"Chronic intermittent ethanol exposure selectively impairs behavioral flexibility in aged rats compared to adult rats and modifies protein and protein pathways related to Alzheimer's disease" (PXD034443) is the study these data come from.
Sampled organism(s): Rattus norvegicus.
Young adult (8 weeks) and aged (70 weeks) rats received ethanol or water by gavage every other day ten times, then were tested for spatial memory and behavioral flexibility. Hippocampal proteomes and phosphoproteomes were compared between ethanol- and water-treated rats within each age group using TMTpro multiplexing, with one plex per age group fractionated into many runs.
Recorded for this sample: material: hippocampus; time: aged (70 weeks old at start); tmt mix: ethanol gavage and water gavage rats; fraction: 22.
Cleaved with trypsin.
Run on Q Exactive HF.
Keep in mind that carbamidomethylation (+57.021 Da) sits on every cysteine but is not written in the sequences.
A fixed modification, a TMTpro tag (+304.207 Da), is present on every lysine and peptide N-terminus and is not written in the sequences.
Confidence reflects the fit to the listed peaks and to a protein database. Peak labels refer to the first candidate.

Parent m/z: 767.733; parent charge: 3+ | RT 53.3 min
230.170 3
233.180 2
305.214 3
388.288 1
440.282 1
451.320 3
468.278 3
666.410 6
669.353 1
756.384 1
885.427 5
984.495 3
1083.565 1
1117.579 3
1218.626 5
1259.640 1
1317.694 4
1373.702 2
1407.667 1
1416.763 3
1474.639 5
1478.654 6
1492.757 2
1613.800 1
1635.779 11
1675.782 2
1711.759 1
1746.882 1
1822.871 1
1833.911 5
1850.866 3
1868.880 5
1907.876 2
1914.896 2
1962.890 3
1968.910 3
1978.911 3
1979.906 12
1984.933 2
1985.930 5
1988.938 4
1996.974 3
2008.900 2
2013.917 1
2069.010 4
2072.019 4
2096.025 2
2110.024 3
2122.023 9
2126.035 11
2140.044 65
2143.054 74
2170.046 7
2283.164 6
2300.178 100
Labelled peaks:
m/z 451.320: y1 +K
m/z 666.410: y3 +SQ
m/z 1117.579: y8
m/z 1218.626: y9 +T
m/z 1317.694: y10 +V
m/z 1416.763: y11 +V
m/z 1746.882: y14 +NSE
m/z 1833.911: y15 +S
m/z 468.278: b1 +Y
m/z 669.353: b3 +SN
m/z 756.384: b4 +S
m/z 885.427: b5 +E
m/z 984.495: b6 +V
m/z 1083.565: b7 +V
m/z 1635.779: b13
m/z 1850.866: b15 +SQ
m/z 440.282: a1
m/z 1822.871: a15
m/z 305.214: intact tag
First choice: YSNSEVVTGSGLDSQK with a sodium ion in place of a proton (+21.982 Da) (unlocalised), probability 40%